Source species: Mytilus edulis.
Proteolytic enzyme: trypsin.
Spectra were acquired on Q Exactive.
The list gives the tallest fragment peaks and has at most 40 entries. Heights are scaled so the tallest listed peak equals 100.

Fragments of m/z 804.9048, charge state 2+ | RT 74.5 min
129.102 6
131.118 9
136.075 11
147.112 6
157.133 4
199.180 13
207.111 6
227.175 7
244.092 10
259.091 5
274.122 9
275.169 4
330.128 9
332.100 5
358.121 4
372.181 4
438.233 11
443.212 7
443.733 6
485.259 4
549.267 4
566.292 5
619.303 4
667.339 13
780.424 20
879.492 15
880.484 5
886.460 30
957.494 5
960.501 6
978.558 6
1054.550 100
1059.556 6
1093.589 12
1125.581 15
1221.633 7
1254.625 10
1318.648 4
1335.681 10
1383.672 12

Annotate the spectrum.
y1-H2O+ = 129.102; immonium Y = 136.075; y1+ = 147.112; int(GAD) = 244.092; b2+ = 274.122; y2+ = 275.169; int(C(cam)NG) = 332.100; y3+ = 438.233; y4-NH3+ = 549.267; y4+ = 566.292; y5+ = 667.339; y6+ = 780.424; y7+ = 879.492; y8+ = 978.558; y9+ = 1093.589; y11+ = 1221.633; y12-NH3+ = 1318.648; y12+ = 1335.681

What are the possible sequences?
LC(cam)NGADVVLTQYQK, probability 0.99

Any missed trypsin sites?
Count: 0.